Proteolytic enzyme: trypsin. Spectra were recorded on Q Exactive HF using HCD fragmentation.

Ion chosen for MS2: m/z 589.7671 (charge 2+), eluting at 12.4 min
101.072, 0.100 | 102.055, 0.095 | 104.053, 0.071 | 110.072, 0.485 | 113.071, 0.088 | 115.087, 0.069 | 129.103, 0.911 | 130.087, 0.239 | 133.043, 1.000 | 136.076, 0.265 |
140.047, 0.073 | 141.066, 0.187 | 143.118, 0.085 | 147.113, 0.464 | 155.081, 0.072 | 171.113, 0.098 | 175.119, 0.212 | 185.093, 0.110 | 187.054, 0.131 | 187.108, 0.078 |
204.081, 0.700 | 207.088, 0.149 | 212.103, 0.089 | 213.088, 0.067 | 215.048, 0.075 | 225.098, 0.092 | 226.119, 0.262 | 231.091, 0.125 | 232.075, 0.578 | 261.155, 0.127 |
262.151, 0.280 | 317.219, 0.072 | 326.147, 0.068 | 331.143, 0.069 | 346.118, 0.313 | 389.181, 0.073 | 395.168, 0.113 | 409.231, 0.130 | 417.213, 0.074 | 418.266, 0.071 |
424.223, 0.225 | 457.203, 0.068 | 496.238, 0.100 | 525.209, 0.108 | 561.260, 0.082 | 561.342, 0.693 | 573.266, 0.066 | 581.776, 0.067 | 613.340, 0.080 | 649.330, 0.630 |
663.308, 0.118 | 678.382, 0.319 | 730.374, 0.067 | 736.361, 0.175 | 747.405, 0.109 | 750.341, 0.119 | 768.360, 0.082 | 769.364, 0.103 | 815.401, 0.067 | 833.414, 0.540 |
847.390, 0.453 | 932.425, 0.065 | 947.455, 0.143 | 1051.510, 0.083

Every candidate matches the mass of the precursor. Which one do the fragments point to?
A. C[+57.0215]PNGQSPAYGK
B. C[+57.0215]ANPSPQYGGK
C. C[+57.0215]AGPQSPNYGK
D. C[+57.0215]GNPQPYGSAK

B, namely C[+57.0215]ANPSPQYGGK. Number of matched b and y ions: 1 for A, 10 for B, 3 for C and 2 for D.

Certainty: 99%
Identified fragments: 133.04 (a1) | 129.10 (y1-H2O) | 204.08 (a2) | 649.33 (y6) | 232.08 (b2) | 833.41 (y8) | 147.11 (y1) | 346.12 (b3) | 136.08 (imm(Y)) | 226.12 (internal-PQ) | 130.09 (y1-NH3) | 424.22 (y4) | 736.36 (y7) | 947.46 (y9) | 261.16 (y3) | 185.09 (internal-PS) | 101.07 (imm(Q)) | 212.10 (internal-NP) | 187.11 (y2-NH3) | 417.21 (y8++) | 389.18 (internal-PQY) | 815.40 (y8-H2O) | 573.27 (internal-PSPQY)